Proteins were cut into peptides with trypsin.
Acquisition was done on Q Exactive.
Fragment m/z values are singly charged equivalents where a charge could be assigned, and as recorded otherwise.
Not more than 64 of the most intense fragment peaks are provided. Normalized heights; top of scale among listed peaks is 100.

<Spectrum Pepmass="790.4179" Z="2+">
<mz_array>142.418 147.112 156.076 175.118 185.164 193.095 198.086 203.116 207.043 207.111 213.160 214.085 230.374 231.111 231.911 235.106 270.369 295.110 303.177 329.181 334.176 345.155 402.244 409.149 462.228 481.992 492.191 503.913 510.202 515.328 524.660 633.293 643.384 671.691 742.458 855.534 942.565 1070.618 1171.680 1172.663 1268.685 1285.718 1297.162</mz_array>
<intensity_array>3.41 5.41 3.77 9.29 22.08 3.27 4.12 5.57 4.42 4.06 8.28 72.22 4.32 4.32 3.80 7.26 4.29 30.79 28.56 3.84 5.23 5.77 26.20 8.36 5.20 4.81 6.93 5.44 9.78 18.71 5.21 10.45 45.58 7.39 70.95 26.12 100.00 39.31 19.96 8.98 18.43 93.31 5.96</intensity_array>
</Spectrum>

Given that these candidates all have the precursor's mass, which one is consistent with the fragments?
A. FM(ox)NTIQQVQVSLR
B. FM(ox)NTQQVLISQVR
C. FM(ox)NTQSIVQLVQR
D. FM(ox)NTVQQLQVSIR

Selected: C, FM(ox)NTQSIVQLVQR. Matches among the b and y ions: 7 for A, 9 for B, 14 for C and 7 for D.

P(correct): 99%
Explained peaks:
175.118 y1
303.177 y2
402.244 y3
515.328 y4
643.384 y5
742.458 y6
855.534 y7
942.565 y8
1070.618 y9
1171.680 y10
1285.718 y11
295.110 b2
409.149 b3
510.202 b4
1268.685 y11-NH3
231.111 b2-CH4SO
345.155 b3-CH4SO
492.191 b4-H2O
185.164 internal IV-CO
213.160 internal IV
329.181 internal QSI